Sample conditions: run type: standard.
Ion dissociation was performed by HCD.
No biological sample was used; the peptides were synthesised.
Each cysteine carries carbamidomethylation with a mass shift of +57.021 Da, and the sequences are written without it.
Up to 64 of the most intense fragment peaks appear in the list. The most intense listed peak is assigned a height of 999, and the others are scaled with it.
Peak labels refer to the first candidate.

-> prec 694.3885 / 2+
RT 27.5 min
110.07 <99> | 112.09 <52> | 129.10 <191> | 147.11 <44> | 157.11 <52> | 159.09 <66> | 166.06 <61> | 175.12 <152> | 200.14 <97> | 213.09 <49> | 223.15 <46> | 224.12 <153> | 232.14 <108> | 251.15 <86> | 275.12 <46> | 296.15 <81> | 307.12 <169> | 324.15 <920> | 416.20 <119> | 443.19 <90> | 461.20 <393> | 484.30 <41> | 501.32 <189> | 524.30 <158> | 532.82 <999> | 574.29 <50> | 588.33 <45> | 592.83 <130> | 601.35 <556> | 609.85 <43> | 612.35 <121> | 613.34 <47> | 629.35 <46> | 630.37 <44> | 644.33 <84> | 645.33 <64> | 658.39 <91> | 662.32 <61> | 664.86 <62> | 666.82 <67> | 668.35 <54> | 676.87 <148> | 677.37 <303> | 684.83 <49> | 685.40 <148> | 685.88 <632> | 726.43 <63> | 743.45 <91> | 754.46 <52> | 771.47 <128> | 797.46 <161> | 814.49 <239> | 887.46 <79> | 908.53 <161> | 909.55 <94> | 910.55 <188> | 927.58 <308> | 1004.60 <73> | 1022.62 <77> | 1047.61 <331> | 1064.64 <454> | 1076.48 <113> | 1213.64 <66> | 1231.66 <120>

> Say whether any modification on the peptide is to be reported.
No modifications to list.

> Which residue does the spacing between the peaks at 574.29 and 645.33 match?
Measured gap 71.04 versus residue mass 71.04: a match to alanine (A).

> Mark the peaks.
imm H 110.07, imm R-NH3 112.09, y1-H2O 157.11, imm W 159.09, y1 175.12, internal HL-CO 223.15, y2 232.14, internal HL 251.15, internal HH 275.12, a2 296.15, b2 324.15, b3-H2O 443.19, b3 461.20, y4-NH3 484.30, y4 501.32, y9-NH3++ 524.30, y9++ 532.82, b4 574.29, y10-NH3++ 592.83, y10++ 601.35, y5-NH3 613.34, y5 630.37, b5 645.33, p-H2O++ 685.40, p-NH3++ 685.88, y6-NH3 726.43, y6 743.45, y7-NH3 797.46, y7 814.49, b7 887.46, y8-H2O 909.55, y8-NH3 910.55, y8 927.58, y9-NH3 1047.61, y9 1064.64, b10 1213.64

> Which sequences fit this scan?
WHHLALELRGR [firm]